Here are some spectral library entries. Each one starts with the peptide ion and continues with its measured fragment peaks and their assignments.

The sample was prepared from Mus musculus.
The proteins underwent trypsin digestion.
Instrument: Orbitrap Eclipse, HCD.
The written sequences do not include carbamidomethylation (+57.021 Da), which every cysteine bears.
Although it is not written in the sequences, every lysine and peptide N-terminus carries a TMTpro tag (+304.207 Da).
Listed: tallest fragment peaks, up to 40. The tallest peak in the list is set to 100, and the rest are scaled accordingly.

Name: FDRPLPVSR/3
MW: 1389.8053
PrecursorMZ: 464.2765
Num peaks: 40
112.087 8 Imm-R-17
120.081 9 Imm-F
158.093 11 y1-17
169.134 9
175.119 37 y1
183.149 8
245.125 14 y2-17
255.109 8
262.151 7 y2
348.212 8
362.210 18 b3^2
385.759 7
392.247 8
404.246 7 y7-17^2
412.759 57 y7^2
441.246 18 y4-17
452.283 16 b1
453.281 11
458.273 72 y4
467.278 24 b5^2
505.331 8
551.341 16
565.339 8 b7^2
567.310 22 b2
571.357 10 y5
584.337 13
606.831 16
609.841 17
615.343 40
615.843 51
617.348 30
618.353 35
618.852 37
620.358 12
650.399 8 y6-18
668.410 100 y6
706.385 29 b3-17
807.484 10 y7-17
922.511 23 y8-17
1069.579 9
Estimated confidence: near certain